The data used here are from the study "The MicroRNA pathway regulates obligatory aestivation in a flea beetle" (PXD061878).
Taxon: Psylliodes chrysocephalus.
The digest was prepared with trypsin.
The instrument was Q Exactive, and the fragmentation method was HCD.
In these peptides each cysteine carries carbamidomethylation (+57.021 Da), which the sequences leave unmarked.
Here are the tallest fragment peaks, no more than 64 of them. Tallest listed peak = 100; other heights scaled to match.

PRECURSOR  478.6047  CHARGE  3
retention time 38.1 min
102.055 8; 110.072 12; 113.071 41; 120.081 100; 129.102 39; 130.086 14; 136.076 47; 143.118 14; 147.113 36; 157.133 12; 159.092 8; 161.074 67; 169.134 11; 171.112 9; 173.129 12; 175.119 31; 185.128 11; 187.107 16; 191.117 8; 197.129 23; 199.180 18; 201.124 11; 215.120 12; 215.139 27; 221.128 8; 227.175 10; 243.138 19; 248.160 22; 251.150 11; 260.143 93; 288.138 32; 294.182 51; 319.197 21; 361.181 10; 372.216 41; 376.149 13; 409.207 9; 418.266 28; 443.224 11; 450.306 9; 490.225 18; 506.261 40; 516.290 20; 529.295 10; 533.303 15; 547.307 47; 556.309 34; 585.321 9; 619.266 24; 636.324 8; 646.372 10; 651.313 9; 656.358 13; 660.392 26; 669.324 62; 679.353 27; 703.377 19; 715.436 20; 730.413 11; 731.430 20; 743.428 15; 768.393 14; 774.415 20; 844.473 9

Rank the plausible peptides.
KEQGLFALEVATK
ID confidence: 0.99

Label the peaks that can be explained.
{"y1": 147.113, "y2": 248.160, "y3": 319.197, "y4": 418.266, "y5": 547.307, "y6": 660.392, "y7": 731.430, "b4": 443.224, "b5": 556.309, "b6": 703.377, "b7": 774.415, "y1-18": 129.102, "y1-17": 130.086, "y4-17(2+)": 201.124, "y5-18": 529.295, "y10-17(2+)": 516.290, "immonium E": 102.055, "immonium F": 120.081}

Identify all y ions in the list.
y1, y2, y3, y4, y5, y6 and y7.

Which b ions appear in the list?
b4, b5, b6 and b7.